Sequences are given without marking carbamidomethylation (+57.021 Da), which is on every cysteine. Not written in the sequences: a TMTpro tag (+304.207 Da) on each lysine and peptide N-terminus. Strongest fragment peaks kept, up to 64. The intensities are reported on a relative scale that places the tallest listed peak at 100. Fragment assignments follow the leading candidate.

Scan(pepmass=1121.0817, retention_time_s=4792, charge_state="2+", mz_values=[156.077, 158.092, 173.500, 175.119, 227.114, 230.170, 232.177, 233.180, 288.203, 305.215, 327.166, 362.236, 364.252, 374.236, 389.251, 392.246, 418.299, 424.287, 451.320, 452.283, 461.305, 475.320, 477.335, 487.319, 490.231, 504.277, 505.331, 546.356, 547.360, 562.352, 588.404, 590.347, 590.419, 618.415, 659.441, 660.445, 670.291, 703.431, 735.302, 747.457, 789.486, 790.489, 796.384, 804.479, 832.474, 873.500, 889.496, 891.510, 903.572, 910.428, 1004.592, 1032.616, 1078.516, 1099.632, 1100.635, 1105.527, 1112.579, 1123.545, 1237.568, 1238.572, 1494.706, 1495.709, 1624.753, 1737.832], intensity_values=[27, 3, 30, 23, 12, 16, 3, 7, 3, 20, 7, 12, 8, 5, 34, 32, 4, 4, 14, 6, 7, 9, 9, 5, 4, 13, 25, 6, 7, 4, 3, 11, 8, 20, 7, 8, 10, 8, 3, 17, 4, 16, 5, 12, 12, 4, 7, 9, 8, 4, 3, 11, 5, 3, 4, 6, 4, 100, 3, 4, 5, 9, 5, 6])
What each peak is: {"158.092": "y1-NH3", "175.119": "y1", "288.203": "y2", "305.215": "cleaved tag", "327.166": "internal PTQ", "364.252": "a1", "389.251": "y3", "392.246": "b1", "477.335": "a2", "487.319": "b2-H2O", "490.231": "internal PTQY", "504.277": "y4", "505.331": "b2", "590.419": "a3", "618.415": "b3", "747.457": "b4", "796.384": "y6", "804.479": "b5", "873.500": "b6-H2O", "891.510": "b6", "1004.592": "b7", "1112.579": "precursor-NH3++", "1237.568": "y10", "1238.572": "y10 M+1", "1494.706": "y13"}
Top hit: SLLEGSIDPTQYEDTLR
Est. probability: 0.99
Elemental formula: C91[13C]7H158N22[15N]2O35
Precursor mass error: -0.4 ppm
Explained intensity: 40%
Bond coverage: 12 of 16
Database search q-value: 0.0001
Observed mass: 2240.149 Da
Residues whose order the peaks leave open: D8-Q11, Y12-E13

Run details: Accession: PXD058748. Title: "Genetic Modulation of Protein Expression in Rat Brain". The sample was sourced from Rattus norvegicus. Sample details: material: whole brain. Digestion of the proteins employed trypsin. Run on Orbitrap Fusion, fragmented with HCD.